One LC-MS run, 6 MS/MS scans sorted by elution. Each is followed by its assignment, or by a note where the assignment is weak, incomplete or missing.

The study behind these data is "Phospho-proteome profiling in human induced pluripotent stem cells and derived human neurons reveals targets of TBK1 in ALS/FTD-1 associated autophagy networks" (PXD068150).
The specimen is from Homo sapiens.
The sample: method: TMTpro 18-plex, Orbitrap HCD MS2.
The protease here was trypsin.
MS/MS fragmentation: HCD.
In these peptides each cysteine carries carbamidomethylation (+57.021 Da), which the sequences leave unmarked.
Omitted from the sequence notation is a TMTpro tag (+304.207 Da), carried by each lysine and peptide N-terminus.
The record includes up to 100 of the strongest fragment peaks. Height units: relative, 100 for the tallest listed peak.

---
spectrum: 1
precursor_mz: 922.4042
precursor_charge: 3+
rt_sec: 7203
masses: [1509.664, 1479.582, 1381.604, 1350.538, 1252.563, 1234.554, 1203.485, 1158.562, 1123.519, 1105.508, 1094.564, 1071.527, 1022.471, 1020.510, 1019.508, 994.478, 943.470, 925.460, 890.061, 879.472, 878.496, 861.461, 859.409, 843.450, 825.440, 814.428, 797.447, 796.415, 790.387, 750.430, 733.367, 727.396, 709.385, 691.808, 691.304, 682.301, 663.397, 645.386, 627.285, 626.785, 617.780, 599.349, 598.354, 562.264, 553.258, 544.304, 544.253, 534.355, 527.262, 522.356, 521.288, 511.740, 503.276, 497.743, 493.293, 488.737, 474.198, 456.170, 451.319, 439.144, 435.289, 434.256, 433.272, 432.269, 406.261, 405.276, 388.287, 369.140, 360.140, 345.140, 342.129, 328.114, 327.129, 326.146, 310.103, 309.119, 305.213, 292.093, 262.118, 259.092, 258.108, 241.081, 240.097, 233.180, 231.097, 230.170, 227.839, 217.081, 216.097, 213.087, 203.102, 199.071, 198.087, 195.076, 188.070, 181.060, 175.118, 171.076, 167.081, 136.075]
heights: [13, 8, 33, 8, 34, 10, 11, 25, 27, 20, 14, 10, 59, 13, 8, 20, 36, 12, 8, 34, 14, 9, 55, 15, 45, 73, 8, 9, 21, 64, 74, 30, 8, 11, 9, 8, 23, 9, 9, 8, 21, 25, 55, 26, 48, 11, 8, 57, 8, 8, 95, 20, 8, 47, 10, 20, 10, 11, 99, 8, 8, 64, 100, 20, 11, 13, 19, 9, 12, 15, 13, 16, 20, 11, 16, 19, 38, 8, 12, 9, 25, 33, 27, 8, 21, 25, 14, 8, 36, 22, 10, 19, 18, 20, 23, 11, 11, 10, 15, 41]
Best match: ESPDGS[+79.9663]YTEEQSQESEM[+15.9949]K
Conf.: confident
Molecular formula: C98[13C]14H176N23[15N]4O49PS | Source protein: Formin-binding protein 1 (FNBP1, Q96RU3) | Taxon: Homo sapiens | Precursor neutral mass: 2764.191 Da | Order not shown by the fragments: P3-D4, S6-E9
Peak assignments:
| m/z | ion |
|---|---|
| 136.08 | immonium Y |
| 198.09 | int. QS-H2O |
| 199.07 | int. ES-H2O |
| 203.10 | int. TE-CO |
| 213.09 | int. PD |
| 216.10 | int. QS |
| 217.08 | int. ES |
| 231.10 | int. TE |
| 240.10 | int. EQ-H2O |
| 241.08 | int. EE-H2O |
| 258.11 | int. EQ |
| 259.09 | int. EE |
| 305.21 | tag ion |
| 327.13 | int. EQS-H2O |
| 342.13 | int. TEE-H2O |
| 345.14 | int. EQS |
| 360.14 | int. TEE |
| 406.26 | a1 |
| 434.26 | b1 |
| 451.32 | y1 |
| 493.29 | a2 |
| 503.28 | b2-H2O |
| 521.29 | b2 |
| 527.26 | y6-H2O²⁺ |
| 534.36 | y2-CH4SO |
| 598.35 | y2 |
| 663.40 | y3-CH4SO |
| 709.39 | y3-H2O |
| 727.40 | y3 |
| 733.37 | b4 |
| 750.43 | y4-CH4SO |
| 790.39 | b5 |
| 796.42 | y4-H2O |
| 814.43 | y4 |
| 859.41 | b6-H3PO4 |
| 879.47 | y5-CH4SO |
| 925.46 | y5-H2O |
| 943.47 | y5 |
| 1022.47 | b7-H3PO4 |
| 1071.53 | y6 |
| 1094.56 | y7-CH4SO |
| 1123.52 | b8-H3PO4 |
| 1158.56 | y7 |
| 1203.49 | b8-H2O |
| 1252.56 | b9-H3PO4 |
| 1350.54 | b9 |
| 1381.60 | b10-H3PO4 |
| 1479.58 | b10 |
| 1509.66 | b11-H3PO4 |

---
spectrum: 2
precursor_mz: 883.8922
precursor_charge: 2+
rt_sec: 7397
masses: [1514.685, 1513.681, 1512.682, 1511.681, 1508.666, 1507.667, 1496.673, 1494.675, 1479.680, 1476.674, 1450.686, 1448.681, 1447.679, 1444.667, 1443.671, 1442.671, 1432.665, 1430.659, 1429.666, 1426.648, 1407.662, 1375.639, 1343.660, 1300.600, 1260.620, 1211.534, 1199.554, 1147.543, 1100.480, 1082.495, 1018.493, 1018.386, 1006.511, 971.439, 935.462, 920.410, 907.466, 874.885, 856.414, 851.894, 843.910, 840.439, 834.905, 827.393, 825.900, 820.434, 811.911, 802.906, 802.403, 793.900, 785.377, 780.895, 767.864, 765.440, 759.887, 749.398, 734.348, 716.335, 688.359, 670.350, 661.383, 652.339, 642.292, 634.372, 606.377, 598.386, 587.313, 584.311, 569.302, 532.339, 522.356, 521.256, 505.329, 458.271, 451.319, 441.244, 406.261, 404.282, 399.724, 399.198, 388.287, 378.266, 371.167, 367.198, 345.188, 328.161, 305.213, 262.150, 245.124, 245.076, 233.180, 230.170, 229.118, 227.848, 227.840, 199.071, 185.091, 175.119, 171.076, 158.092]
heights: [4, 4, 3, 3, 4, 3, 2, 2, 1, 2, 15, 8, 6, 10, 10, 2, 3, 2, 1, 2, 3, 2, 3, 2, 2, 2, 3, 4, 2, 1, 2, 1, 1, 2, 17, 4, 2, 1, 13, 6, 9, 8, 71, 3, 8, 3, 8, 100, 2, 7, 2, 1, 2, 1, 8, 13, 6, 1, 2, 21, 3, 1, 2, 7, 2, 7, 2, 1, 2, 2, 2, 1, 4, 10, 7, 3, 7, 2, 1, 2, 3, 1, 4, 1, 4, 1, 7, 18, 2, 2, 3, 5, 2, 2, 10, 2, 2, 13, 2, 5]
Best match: TVEDADM[+15.9949]ELT[+79.9663]SR
Conf.: confident
Molecular formula: C62[13C]7H117N16[15N]2O31PS | Source protein: Anaphase-promoting complex subunit 5 (ANAPC5, Q9UJX4) | Taxon: Homo sapiens | Precursor neutral mass: 1765.770 Da | Order not shown by the fragments: L9-T10
Peak assignments:
| m/z | ion |
|---|---|
| 158.09 | y1-NH3 |
| 175.12 | y1 |
| 245.12 | y2-NH3 |
| 262.15 | y2 |
| 305.21 | tag ion |
| 345.19 | y3-H3PO4 |
| 378.27 | a1 |
| 406.26 | b1 |
| 458.27 | y4-H3PO4 |
| 505.33 | b2 |
| 587.31 | y5-H3PO4 |
| 606.38 | a3 |
| 634.37 | b3 |
| 734.35 | y6-H3PO4 |
| 749.40 | b4 |
| 820.43 | b5 |
| 834.91 | parent-H3PO4²⁺ |
| 851.89 | parent-CH4SO²⁺ |
| 874.89 | parent-H2O²⁺ |
| 907.47 | a6 |
| 920.41 | y8-H3PO4 |
| 935.46 | b6 |
| 1018.39 | y8 |
| 1018.49 | b7-CH4SO |
| 1082.50 | b7 |
| 1147.54 | b8-CH4SO |
| 1211.53 | b8 |
| 1260.62 | b9-CH4SO |
| 1407.66 | b10-H3PO4 |

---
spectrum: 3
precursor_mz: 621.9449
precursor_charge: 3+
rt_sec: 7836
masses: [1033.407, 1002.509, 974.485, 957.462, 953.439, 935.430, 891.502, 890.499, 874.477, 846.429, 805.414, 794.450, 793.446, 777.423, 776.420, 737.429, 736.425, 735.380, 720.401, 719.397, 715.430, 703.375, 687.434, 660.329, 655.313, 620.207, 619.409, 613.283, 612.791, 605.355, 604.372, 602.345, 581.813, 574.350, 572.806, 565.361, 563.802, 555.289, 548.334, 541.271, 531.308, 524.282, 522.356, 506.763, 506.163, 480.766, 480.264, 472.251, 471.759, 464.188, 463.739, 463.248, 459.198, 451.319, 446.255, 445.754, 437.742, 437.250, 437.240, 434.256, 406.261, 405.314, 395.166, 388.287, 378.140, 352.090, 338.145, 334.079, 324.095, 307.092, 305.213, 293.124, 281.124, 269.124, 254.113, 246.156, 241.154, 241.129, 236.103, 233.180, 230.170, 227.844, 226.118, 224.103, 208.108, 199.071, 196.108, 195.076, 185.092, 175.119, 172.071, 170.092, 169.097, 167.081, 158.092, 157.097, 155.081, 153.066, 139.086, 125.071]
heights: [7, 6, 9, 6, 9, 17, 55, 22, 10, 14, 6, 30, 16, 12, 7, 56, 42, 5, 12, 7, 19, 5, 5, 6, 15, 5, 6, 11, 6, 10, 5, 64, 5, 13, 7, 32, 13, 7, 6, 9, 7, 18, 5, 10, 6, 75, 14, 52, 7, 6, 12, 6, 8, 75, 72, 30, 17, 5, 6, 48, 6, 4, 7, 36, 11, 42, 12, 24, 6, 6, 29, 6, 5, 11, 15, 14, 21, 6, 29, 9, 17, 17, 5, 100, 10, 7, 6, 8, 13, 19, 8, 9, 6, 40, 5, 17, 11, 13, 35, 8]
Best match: EPAIT[+79.9663]SQNS[+79.9663]PEAR
Conf.: possible
Other candidates: EPAITS[+79.9663]QNS[+79.9663]PEAR - possible
The site of the modification is ambiguous.
Source protein: Transcription elongation factor A protein 1 (TCEA1, P23193) | Taxon: Homo sapiens | Precursor neutral mass: 1862.813 Da
Peak assignments (first sequence):
| m/z | ion |
|---|---|
| 158.09 | y1-NH3 |
| 175.12 | y1 |
| 246.16 | y2 |
| 305.21 | tag ion |
| 406.26 | a1 |
| 434.26 | b1 |
| 472.25 | y4 |
| 531.31 | b2 |
| 541.27 | y5-H3PO4 |
| 574.35 | a3 |
| 602.35 | b3 |
| 655.31 | y6-H3PO4 |
| 687.43 | a4 |
| 715.43 | b4 |

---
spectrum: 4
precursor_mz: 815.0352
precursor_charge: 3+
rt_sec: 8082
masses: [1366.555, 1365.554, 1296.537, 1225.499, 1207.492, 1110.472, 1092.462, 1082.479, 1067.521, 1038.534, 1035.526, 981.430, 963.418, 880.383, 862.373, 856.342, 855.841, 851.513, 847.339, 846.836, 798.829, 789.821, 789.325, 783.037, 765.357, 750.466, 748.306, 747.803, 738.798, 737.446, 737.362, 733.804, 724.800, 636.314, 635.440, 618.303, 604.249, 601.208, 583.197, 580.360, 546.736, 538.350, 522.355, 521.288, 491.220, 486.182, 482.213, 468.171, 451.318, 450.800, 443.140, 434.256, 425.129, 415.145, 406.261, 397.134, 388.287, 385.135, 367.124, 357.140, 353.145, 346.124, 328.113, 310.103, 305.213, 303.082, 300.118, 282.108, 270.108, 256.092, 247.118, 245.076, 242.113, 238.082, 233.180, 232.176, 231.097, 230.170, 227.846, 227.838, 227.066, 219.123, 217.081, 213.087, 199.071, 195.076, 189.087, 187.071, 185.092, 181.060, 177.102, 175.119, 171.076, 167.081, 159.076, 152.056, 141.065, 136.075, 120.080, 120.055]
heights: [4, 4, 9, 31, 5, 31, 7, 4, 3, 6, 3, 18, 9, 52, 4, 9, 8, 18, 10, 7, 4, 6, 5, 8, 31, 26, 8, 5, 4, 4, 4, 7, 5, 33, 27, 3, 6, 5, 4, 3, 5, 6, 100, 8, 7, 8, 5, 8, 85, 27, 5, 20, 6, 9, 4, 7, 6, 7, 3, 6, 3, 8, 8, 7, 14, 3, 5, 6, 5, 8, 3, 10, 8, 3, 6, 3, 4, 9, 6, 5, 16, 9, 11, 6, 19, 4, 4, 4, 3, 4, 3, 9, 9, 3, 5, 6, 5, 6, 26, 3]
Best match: ESDEDTEDAS[+79.9663]ETDLAK
Conf.: confident
Molecular formula: C84[13C]14H158N19[15N]4O46P | Source protein: Sin3 histone deacetylase corepressor complex component SDS3 (SUDS3, Q9H7L9) | Taxon: Homo sapiens | Precursor neutral mass: 2442.084 Da | Order not shown by the fragments: S10-E11
Peak assignments:
| m/z | ion |
|---|---|
| 159.08 | int. DA-CO |
| 187.07 | int. DA |
| 189.09 | int. DT-CO |
| 199.07 | int. DT-H2O |
| 213.09 | int. TE-H2O |
| 217.08 | int. DT |
| 227.07 | int. DE-H2O |
| 231.10 | int. TE |
| 245.08 | int. DE |
| 305.21 | tag ion |
| 328.11 | int. EDT-H2O |
| 346.12 | int. EDT |
| 406.26 | a1 |
| 434.26 | b1 |
| 451.32 | y1 |
| 521.29 | b2 |
| 522.36 | y2 |
| 618.30 | b3-H2O |
| 635.44 | y3 |
| 636.31 | b3 |
| 737.36 | a4 |
| 750.47 | y4 |
| 765.36 | b4 |
| 851.51 | y5 |
| 862.37 | b5-H2O |
| 880.38 | b5 |
| 963.42 | b6-H2O |
| 981.43 | b6 |
| 1082.48 | a7 |
| 1092.46 | b7-H2O |
| 1110.47 | b7 |
| 1207.49 | b8-H2O |
| 1225.50 | b8 |
| 1296.54 | b9 |
| 1365.55 | b10-H3PO4 |
| 1366.56 | b10-H3PO4+i |

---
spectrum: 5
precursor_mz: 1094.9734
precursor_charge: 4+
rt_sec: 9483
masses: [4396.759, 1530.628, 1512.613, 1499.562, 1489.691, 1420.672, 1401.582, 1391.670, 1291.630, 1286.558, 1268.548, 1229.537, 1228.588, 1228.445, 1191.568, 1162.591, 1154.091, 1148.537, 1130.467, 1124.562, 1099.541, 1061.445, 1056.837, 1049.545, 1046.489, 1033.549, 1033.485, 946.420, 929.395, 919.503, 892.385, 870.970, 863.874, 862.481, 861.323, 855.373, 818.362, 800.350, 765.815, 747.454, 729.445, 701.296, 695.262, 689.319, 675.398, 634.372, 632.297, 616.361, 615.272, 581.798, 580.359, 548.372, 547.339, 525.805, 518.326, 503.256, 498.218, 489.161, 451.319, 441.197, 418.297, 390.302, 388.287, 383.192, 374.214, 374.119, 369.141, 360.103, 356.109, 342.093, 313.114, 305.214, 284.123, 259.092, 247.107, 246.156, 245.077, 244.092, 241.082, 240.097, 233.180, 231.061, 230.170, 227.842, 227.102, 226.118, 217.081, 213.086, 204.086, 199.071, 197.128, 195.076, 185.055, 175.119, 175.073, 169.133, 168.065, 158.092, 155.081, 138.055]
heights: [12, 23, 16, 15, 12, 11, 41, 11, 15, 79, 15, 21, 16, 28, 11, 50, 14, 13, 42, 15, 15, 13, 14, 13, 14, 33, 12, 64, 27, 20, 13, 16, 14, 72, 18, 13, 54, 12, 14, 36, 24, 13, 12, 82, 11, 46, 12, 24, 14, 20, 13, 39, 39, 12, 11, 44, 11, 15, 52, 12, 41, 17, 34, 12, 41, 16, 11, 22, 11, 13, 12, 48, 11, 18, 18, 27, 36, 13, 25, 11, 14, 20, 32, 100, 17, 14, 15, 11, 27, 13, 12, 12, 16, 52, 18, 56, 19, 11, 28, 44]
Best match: LESIDGNEEES[+79.9663]M[+15.9949]KENSGPVENGVS[+79.9663]DQEGEEQAR
Conf.: probable
Other candidates: LESIDGNEEESM[+15.9949]KENS[+79.9663]GPVENGVS[+79.9663]DQEGEEQAR - unlikely
The site of the modification is ambiguous.
Molecular formula: C158[13C]14H278N44[15N]4O78P2S | Source protein: Gem-associated protein 5 (GEMIN5, Q8TEQ6) | Taxon: Homo sapiens | Precursor neutral mass: 4375.864 Da | Order not shown by the fragments: S11-E14, N15-V23
Peak assignments (first sequence):
| m/z | ion |
|---|---|
| 155.08 | int. GP |
| 158.09 | y1-NH3 |
| 169.13 | int. PV-CO |
| 175.12 | y1 |
| 197.13 | int. PV |
| 199.07 | int. ES-H2O |
| 217.08 | int. ES |
| 241.08 | int. EE-H2O |
| 244.09 | int. NE |
| 246.16 | y2 |
| 259.09 | int. EE |
| 305.21 | tag ion |
| 374.21 | y3 |
| 383.19 | int. GPVE |
| 390.30 | a1 |
| 418.30 | b1 |
| 503.26 | y4 |
| 547.34 | b2 |
| 615.27 | y5-NH3 |
| 616.36 | b3-H2O |
| 632.30 | y5 |
| 634.37 | b3 |
| 689.32 | y6 |
| 729.45 | b4-H2O |
| 747.45 | b4 |
| 800.35 | y7-H2O |
| 818.36 | y7 |
| 862.48 | b5 |
| 919.50 | b6 |
| 929.40 | y8-NH3 |
| 946.42 | y8 |
| 1033.55 | b7 |
| 1061.45 | y9 |
| 1099.54 | b14-H3PO4²⁺ |
| 1130.47 | y10-H3PO4 |
| 1148.54 | b14²⁺ |
| 1162.59 | b8 |
| 1228.45 | y10 |
| 1228.59 | b17-H3PO4²⁺ |
| 1229.54 | y11-H3PO4 |
| 1286.56 | y12-H3PO4 |
| 1291.63 | b9 |
| 1420.67 | b10 |
| 1489.69 | b11-H3PO4 |

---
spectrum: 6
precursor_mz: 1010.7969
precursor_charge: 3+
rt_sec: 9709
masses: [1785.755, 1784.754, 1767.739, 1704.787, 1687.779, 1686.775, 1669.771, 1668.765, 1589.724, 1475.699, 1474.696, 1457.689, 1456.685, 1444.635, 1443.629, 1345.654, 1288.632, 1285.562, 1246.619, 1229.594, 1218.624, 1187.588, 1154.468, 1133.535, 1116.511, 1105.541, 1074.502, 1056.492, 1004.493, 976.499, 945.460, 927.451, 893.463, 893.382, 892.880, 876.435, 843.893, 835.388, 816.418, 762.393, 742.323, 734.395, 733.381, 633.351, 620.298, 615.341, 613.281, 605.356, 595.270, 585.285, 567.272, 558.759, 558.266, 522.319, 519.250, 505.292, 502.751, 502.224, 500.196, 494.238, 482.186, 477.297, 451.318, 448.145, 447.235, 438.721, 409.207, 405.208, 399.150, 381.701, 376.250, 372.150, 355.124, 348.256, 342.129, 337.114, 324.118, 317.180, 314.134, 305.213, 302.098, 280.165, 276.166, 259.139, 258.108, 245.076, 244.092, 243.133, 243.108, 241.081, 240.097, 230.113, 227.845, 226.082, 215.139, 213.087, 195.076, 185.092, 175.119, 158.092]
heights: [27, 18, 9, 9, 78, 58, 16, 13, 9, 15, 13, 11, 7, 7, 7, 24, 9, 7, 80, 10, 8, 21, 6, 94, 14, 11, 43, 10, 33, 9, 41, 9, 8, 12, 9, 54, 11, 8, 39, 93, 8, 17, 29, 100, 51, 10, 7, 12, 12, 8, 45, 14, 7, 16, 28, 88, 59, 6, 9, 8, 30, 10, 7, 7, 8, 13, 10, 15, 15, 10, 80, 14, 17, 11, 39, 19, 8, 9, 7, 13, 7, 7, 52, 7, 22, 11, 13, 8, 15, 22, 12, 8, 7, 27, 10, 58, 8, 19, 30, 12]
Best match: AEQENQELPDEGTLEET[+79.9663]LTNETR
Conf.: confident
Molecular formula: C115[13C]7H198N31[15N]2O54P | Source protein: Lipopolysaccharide-responsive and beige-like anchor protein (LRBA, P50851) | Taxon: Homo sapiens | Precursor neutral mass: 3029.369 Da | Order not shown by the fragments: P9-E11, G12-T13, L14-T17
Peak assignments:
| m/z | ion |
|---|---|
| 158.09 | y1-NH3 |
| 175.12 | y1 |
| 185.09 | int. PD-CO |
| 213.09 | int. PD |
| 215.14 | int. TL |
| 226.08 | int. EN-H2O |
| 230.11 | int. EQ-CO |
| 240.10 | int. EQ-H2O |
| 243.11 | int. NQ |
| 243.13 | int. EL |
| 244.09 | int. EN |
| 245.08 | int. DE |
| 258.11 | int. EQ |
| 259.14 | y2-NH3 |
| 276.17 | y2 |
| 302.10 | int. DEG |
| 305.21 | tag ion |
| 324.12 | int. PDE-H2O |
| 342.13 | int. PDE |
| 348.26 | a1 |
| 372.15 | int. QEN |
| 376.25 | b1 |
| 399.15 | int. PDEG |
| 405.21 | y3 |
| 477.30 | a2 |
| 500.20 | int. PDEGT |
| 502.22 | y4-NH3 |
| 505.29 | b2 |
| 519.25 | y4 |
| 605.36 | a3 |
| 613.28 | int. PDEGTL |
| 615.34 | b3-H2O |
| 620.30 | y5 |
| 633.35 | b3 |
| 733.38 | y6 |
| 734.40 | a4 |
| 762.39 | b4 |
| 816.42 | y7-H3PO4 |
| 843.89 | y15-H3PO4²⁺ |
| 876.44 | b5 |
| 892.88 | y15²⁺ |
| 893.38 | y15²⁺+i |
| 945.46 | y8-H3PO4 |
| 976.50 | a6 |
| 1004.49 | b6 |
| 1074.50 | y9-H3PO4 |
| 1105.54 | a7 |
| 1116.51 | b7-NH3 |
| 1133.54 | b7 |
| 1154.47 | y9-H2O |
| 1187.59 | y10-H3PO4 |
| 1218.62 | a8 |
| 1229.59 | b8-NH3 |
| 1246.62 | b8 |
| 1285.56 | y10 |
| 1288.63 | y11-H3PO4 |
| 1345.65 | y12-H3PO4 |
| 1443.63 | y12 |
| 1444.64 | y12+i |
| 1474.70 | y13-H3PO4 |
| 1475.70 | y13-H3PO4+i |
| 1589.72 | y14-H3PO4 |
| 1686.78 | y15-H3PO4 |
| 1687.78 | y15-H3PO4+i |
| 1767.74 | y15-NH3 |
| 1784.75 | y15 |
| 1785.76 | y15+i |